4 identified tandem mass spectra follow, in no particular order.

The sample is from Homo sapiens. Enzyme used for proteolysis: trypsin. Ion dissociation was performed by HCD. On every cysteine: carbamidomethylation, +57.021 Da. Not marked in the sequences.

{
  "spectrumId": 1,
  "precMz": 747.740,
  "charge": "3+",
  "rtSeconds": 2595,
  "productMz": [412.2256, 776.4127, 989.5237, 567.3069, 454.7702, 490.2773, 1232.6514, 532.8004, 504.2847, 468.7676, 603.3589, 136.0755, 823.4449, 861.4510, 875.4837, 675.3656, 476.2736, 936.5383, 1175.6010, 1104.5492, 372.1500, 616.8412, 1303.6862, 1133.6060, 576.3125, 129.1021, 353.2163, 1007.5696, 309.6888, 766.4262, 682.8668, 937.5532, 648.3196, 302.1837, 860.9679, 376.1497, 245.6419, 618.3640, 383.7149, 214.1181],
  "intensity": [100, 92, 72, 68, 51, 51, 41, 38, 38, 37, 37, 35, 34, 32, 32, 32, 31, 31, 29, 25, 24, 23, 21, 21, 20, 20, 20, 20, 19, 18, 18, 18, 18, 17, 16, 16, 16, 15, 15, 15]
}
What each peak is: 675.3656: y6; 776.4127: y7 +T; 875.4837: y8 +V; 989.5237: y9 +N; 1232.6514: y12 +GSV; 1303.6862: y13 +A; 129.1021: y1-H2O; 136.0755: imm Y
Shortlist: {"[+42.0106]-AGLAHLYGIAGSVNVTGDEVKK": "very likely"}
Mods: acetylation on the N-terminus | Backbone bonds with an ion: 6 of 21

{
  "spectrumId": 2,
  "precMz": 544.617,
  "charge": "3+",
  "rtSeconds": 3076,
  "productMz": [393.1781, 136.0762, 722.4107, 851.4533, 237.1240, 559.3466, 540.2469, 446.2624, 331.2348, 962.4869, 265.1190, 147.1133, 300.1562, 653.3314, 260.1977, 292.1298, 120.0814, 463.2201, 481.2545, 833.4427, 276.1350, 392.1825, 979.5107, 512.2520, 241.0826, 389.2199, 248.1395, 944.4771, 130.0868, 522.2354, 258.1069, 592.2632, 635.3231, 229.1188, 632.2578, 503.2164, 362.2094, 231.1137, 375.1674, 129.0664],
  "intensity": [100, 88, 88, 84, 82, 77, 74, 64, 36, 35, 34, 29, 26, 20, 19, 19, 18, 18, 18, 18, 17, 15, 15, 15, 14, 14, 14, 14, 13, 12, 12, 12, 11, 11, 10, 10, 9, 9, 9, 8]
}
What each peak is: 147.1133: y1 +K; 260.1977: y2 +I; 331.2348: y3 +A; 446.2624: y4 +D; 559.3466: y5 +L; 722.4107: y6 +Y; 851.4533: y7 +E; 979.5107: y8 +Q; 265.1190: b2 +TY; 393.1781: b3 +Q; 540.2469: b4 +F; 653.3314: b5 +L; 130.0868: y1-NH3; 833.4427: y7-H2O; 962.4869: y8-NH3; 481.2545: y8-H2O++; 375.1674: b3-H2O; 522.2354: b4-H2O; 635.3231: b5-H2O; 237.1240: a2; 512.2520: a4; 229.1188: LD internal; 248.1395: QF-CO internal; 258.1069: QE internal; 276.1350: QF internal; 292.1298: YQ internal; 300.1562: LDA internal; 389.2199: QFL internal; 392.1825: YLD internal; 463.2201: YLDA internal; 120.0814: imm F; 136.0762: imm Y
Shortlist: {"TYQFLQEYLDAIK": "near certain"}
Mods: none | Backbone bonds with an ion: 11 of 12

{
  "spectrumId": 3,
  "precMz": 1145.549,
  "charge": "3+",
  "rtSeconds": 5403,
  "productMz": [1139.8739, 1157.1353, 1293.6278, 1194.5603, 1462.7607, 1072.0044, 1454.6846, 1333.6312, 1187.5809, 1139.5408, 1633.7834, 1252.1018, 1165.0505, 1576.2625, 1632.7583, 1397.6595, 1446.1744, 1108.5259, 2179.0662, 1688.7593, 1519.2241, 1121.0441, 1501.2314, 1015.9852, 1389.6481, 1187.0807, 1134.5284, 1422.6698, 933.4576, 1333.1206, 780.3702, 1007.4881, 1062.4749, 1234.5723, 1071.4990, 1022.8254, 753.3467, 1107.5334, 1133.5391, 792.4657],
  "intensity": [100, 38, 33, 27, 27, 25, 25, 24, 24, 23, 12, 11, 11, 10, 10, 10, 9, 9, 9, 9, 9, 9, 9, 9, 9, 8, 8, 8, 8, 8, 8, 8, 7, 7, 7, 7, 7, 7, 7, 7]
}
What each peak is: 933.4576: y9; 1107.5334: y11 +SS; 1194.5603: y12 +S; 1293.6278: y13 +V; 1422.6698: y14 +E; 780.3702: y15++ +H; 1688.7593: y16 +E; 1015.9852: y19++ +TQI; 1187.0807: y22++ +TQI; 1333.1206: y24++ +YE; 1632.7583: y29++; 1062.4749: b8; 753.3467: b12++; 1633.7834: b13 +Q; 1071.4990: b17++; 1121.0441: b18++ +V; 1007.4881: y19-NH3++; 1139.5408: parent-H2O+++; 1139.8739: parent-NH3+++; 1333.6312: y24++ isotope
Shortlist: {"[+42.0106]-KDIENQYETQITQIEHEVSSSGQEVQSSAK": "very likely"}
Mods: acetylation on the N-terminus | Backbone bonds with an ion: 13 of 29

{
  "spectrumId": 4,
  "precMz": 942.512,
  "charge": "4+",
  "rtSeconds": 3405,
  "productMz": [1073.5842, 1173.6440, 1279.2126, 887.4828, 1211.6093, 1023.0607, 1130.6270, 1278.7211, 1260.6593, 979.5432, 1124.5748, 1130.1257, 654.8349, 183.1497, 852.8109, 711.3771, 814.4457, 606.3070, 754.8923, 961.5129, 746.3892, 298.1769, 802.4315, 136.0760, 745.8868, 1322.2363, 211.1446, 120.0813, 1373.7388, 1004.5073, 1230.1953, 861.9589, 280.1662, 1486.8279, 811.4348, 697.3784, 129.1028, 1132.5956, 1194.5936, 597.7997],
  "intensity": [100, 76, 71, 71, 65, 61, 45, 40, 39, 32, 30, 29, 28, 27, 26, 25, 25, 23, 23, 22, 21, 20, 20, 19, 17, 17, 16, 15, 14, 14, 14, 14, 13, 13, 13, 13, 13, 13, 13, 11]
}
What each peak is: 1004.5073: y9; 1132.5956: y10 +K; 1260.6593: y12 +GA; 1373.7388: y13 +L; 1486.8279: y14 +L; 887.4828: y17++ +GMV; 979.5432: y19++ +AL; 1023.0607: y20++ +S; 1073.5842: y21++ +T; 1130.1257: y22++ +I; 1173.6440: y23++ +S; 1230.1953: y24++ +I; 1278.7211: y25++ +P; 852.8109: y25+++; 1322.2363: y26++ +S; 814.4457: b7; 961.5129: b8 +F; 1124.5748: b9 +Y; 1211.6093: b10 +S; 606.3070: b10++; 654.8349: b11++ +P; 711.3771: b12++ +I; 754.8923: b13++ +S; 811.4348: b14++ +I; 861.9589: b15++ +T; 129.1028: y1-H2O; 1194.5936: b10-NH3; 597.7997: b10-NH3++; 745.8868: b13-H2O++; 802.4315: b14-H2O++; 183.1497: PI-CO internal; 211.1446: PI internal; 280.1662: SPI-H2O internal; 298.1769: SPI internal; 120.0813: imm F; 136.0760: imm Y; 746.3892: b13-H2O++ isotope; 1130.6270: y22++ isotope; 1279.2126: y25++ isotope
Shortlist: {"KSKENNIFYSPISITSALGMVLLGAKDNTAQQISK": "very likely"}
Mods: none | Backbone bonds with an ion: 16 of 34